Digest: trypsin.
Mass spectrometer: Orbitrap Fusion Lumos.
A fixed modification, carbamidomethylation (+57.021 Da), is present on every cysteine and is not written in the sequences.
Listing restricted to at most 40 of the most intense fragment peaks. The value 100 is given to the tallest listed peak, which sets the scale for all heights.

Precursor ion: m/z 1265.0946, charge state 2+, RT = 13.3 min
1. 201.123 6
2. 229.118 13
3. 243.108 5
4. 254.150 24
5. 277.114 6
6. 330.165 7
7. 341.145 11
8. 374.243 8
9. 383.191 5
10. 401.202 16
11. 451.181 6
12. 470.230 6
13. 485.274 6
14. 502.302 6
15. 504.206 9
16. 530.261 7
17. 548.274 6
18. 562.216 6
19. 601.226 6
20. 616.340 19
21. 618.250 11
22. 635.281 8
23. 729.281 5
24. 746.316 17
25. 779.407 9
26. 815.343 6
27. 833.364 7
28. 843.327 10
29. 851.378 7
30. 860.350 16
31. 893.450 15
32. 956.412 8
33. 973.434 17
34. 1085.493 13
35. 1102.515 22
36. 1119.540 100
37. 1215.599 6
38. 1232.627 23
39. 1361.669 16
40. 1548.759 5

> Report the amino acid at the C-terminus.
Lysine (K)

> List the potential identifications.
ATVEFSTDMSVELPENYNQNIK
Certainty: firm, 99%

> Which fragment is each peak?
1119.54 = y9 | 254.15 = b3-H2O | 1232.63 = y10 | 1102.52 = y9-NH3 | 616.34 = y5 | 746.32 = internal PENYNQ | 1361.67 = y11 | 401.20 = b4 | 893.45 = y7 | 229.12 = internal VE | 618.25 = internal PENYN | 341.15 = internal PEN | 779.41 = y6 | 504.21 = internal PENY | 374.24 = y3 | 530.26 = b5-H2O | 851.38 = b8 | 833.36 = b8-H2O | 330.17 = internal TVE | 451.18 = internal FSTD | 548.27 = b5 | 485.27 = y4-NH3 | 1215.60 = y10-NH3 | 201.12 = internal TV | 502.30 = y4 | 243.11 = internal NQ | 383.19 = b4-H2O

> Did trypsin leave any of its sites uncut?
None were missed.

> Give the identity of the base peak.
m/z 1119.540: y9, the last 9 residues (PENYNQNIK), charge 1+.

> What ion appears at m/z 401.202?
The peak at m/z 401.202 comes from b4, that is, the first 4 residues (ATVE), charge 1+.

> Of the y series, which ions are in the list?
y3, y4, y5, y6, y7, y9, y10 and y11.